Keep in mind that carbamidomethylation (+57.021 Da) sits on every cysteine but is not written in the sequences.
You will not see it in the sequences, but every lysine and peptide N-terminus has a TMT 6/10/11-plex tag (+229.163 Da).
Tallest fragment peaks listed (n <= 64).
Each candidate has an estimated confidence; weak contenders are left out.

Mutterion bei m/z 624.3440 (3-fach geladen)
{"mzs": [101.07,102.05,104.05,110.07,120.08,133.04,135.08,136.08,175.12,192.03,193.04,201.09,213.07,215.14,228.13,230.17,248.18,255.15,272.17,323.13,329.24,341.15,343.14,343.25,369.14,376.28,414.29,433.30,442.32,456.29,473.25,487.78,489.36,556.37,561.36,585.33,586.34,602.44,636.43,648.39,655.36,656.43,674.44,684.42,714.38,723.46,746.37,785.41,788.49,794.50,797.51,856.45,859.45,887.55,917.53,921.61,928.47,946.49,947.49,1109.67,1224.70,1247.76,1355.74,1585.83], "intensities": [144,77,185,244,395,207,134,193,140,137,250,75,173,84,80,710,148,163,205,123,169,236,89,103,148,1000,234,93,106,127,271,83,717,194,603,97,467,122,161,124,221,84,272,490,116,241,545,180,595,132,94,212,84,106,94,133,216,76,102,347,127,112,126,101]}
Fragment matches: 102.05 -> imm(E); 104.05 -> imm(M); 120.08 -> imm(F); 133.04 -> imm(C(cam)); 230.17 -> intact tag; 376.28 -> y1; 473.25 -> b3; 489.36 -> y2; 586.34 -> b4; 636.43 -> y3; 723.46 -> y4; 746.37 -> b5; 794.50 -> y5; 859.45 -> b6; 928.47 -> b7-H2O; 946.49 -> b7
Sequences that fit:
#1 GGELCLSMASFLK | confident
Chemical formula: C77[13C]8H141N17[15N]2O23S2
Error: +0.2 ppm
Matched intensity: 40%
Bond coverage: 10 of 12
Precursor neutral mass: 1870.010 Da
Order taken from the database: G1-E3

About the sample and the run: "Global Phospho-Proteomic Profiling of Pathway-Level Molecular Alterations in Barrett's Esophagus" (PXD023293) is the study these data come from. organism=Homo sapiens. Recorded for this sample: material: esophageal biopsy; multiplexed: Barrett's esophagus, paired adjacent normal and non-Barrett's control biopsies. Cleavage enzyme: trypsin. MS/MS acquired on Q Exactive HF-X. Note that fragments of known charge are reported as if singly charged.